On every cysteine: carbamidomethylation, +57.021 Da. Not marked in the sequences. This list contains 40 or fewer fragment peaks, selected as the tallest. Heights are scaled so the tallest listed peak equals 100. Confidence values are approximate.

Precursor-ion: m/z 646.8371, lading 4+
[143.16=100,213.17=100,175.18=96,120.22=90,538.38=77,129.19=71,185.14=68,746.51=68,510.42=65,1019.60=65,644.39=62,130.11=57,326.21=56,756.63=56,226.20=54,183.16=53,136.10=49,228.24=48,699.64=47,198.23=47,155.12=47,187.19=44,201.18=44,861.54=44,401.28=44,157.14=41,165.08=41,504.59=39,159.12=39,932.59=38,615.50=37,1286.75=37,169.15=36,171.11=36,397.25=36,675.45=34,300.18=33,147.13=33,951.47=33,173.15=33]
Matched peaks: 175.18 [y1], 401.28 [y3], 201.18 [y3(2+)], 538.38 [y4], 675.45 [y5], 746.51 [y6], 861.54 [y7], 932.59 [y8], 1019.60 [y9], 510.42 [y9(2+)], 615.50 [y11(2+)], 1286.75 [y12], 756.63 [y14(2+)], 171.11 [b2], 157.14 [y1-H2O], 143.16 [a2], 120.22 [imm. F]
Peptide: AVPDLAGASGFSPQGPLSADAHHLIR
Posterior probability: 90%
Competing matches: none in contention
PTMs: none
Formula: C114H178N34O35
Mass error: -0.0 ppm
Taxon: Mycolicibacterium smegmatis
Order not shown by the fragments: A1-V2, P3-S12, P13-Q14, P16-L17

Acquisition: The biological source of the sample is Mycolicibacterium smegmatis. Digestion: trypsin. Analysis was carried out on Orbitrap Fusion. Fragment m/z values are accurate only to about 0.5.